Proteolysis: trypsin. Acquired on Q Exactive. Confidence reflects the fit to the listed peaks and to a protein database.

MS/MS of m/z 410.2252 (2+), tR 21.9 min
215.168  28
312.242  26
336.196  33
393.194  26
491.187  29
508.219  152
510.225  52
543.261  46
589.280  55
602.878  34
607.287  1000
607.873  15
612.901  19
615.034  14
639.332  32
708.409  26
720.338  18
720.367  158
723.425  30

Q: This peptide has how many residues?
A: Length: 7 residues.

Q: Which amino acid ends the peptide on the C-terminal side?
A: Arginine, written R.

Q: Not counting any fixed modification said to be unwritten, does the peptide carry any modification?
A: No reportable modification.

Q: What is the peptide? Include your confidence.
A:
1. VLVDMSR (99%)

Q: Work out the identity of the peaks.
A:
mz,ion
393.194,y3
508.219,y4
607.287,y5
720.367,y6
491.187,y4-17
589.280,y5-18